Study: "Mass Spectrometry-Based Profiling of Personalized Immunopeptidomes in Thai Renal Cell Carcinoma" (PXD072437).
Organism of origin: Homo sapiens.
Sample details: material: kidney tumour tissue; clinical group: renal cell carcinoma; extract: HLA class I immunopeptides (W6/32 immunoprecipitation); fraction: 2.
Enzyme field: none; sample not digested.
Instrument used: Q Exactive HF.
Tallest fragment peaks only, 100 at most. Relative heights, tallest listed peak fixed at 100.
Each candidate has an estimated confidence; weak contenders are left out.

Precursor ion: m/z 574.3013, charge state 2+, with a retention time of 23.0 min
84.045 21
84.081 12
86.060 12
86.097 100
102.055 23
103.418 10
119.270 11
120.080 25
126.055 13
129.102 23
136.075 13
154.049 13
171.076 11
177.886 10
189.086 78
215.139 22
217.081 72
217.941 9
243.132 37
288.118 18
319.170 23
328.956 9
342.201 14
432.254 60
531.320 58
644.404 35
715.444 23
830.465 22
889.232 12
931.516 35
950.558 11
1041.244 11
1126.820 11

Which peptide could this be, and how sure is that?
SETDALVGSRL
Posterior probability: 99%

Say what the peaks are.
84.045 imm(E-H2O), 86.097 imm(L/I), 102.055 imm(E), 189.086 a2, 217.081 b2, 288.118 TDA internal, 432.254 y4, 531.320 y5, 644.404 y6, 715.444 y7, 830.465 y8, 931.516 y9

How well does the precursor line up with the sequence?
Theory gives m/z 574.3013; the error is then 0.0 ppm.

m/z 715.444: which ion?
Peak at m/z 715.444, assigned y7: the last 7 residues (ALVGSRL), charge 1+.